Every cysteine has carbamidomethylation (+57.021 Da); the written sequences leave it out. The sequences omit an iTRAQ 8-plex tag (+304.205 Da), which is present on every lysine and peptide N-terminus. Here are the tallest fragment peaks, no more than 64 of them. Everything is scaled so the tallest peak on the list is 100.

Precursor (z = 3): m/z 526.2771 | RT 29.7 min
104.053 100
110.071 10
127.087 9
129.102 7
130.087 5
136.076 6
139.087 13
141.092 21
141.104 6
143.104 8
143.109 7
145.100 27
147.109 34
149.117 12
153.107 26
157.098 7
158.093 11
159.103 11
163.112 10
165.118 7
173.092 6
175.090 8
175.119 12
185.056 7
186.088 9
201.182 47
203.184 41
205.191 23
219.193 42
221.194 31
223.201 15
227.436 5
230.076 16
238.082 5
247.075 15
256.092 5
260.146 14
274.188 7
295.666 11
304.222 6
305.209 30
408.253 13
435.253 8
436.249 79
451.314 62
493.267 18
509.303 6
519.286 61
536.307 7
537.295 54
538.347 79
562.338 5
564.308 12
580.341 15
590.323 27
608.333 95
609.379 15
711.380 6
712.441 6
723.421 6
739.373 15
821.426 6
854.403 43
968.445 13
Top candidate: MTAMDNASK (confidence 99%)
Modifications: only the fixed ones | Monoisotopic mass: 1575.8210 Da | Error: -7.3 ppm | Cleavages seen: 8 of 8 | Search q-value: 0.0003 | Stretches of unproven order: none
Assignments:
imm M	104.05
NA-CO internal	158.09
TA internal	173.09
NA internal	186.09
DN internal	230.08
MD internal	247.08
whole tag	305.21
a1	408.25
b1	436.25
y1	451.31
a2	509.30
b2-H2O	519.29
b2	537.30
y2	538.35
a3	580.34
b3-H2O	590.32
b3	608.33
y3	609.38
a4	711.38
y4	723.42
b4	739.37
y5-NH3	821.43
b5	854.40
b6	968.45

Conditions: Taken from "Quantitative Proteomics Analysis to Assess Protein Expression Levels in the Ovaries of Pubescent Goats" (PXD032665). Sample from Capra hircus. The proteins underwent trypsin digestion. The peptides were measured on Q Exactive HF.